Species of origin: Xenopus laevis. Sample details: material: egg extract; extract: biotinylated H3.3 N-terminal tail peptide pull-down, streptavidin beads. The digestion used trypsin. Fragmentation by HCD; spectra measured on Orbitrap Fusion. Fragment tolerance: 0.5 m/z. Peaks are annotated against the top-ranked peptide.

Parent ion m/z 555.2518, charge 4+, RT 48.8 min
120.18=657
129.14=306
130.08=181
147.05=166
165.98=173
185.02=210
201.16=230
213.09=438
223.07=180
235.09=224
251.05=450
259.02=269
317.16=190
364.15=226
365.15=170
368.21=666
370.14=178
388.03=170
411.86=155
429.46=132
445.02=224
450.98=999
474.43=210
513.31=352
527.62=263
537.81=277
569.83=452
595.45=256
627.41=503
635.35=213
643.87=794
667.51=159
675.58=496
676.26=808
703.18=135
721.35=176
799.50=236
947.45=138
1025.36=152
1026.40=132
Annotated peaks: 147.05: y1 +K, 1025.36: y9, 513.31: y9^2, 569.83: y10^2 +L, 627.41: y11^2 +D, 675.58: y12^2 +P, 450.98: y12^3, 235.09: b2 +FS, 721.35: b6, 129.14: y1-H2O, 201.16: y2-NH3, 703.18: b6-H2O, 947.45: b8-H2O, 120.18: imm(F)
Interpretation: FSVEEEFPDLSAHNNHM[Oxidation]AK
Estimated confidence: high
Mods: oxidation on M17 | Molecular formula: C96H140N26O33S | Monoisotopic mass: 2216.9797 Da | Precursor mass error: -0.7 ppm | Explained intensity: 40% | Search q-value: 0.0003 | Residues whose order the peaks leave open: F1-S2, V3-E6, S11-A18